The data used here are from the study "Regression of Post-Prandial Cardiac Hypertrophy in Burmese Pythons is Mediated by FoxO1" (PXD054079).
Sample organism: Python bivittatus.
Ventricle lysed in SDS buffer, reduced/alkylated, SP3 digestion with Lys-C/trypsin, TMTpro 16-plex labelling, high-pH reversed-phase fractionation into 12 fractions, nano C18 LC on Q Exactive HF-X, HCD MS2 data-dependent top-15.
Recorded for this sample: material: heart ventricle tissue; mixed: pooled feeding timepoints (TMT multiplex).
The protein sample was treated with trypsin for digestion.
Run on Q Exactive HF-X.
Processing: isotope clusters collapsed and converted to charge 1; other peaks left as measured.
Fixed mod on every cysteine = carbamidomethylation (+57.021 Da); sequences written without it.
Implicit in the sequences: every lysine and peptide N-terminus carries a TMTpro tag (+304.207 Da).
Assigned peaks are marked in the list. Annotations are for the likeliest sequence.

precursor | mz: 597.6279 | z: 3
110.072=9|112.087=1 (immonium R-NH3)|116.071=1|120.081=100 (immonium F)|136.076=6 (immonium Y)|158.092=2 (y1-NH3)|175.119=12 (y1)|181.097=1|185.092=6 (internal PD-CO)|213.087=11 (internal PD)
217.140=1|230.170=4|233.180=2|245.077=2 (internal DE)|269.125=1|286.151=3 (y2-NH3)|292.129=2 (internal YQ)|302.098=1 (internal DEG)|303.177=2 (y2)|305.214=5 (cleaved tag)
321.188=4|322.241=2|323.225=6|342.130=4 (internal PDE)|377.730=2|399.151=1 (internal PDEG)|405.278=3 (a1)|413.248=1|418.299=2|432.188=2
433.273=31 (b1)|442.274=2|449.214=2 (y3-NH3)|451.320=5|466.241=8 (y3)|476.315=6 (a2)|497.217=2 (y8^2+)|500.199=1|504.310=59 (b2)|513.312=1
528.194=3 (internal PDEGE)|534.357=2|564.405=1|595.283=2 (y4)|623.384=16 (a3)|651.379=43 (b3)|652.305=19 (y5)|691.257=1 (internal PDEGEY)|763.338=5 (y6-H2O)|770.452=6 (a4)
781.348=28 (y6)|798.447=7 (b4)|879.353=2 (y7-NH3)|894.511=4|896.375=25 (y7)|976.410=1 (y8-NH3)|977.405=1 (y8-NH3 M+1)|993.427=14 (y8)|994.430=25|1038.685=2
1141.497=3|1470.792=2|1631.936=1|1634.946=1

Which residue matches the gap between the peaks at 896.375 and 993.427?
The two peaks differ by 97.052; this matches proline (P), residue mass 97.053.

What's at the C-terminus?
R, arginine.

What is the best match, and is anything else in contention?
QAFFPDEGEYQR - 99%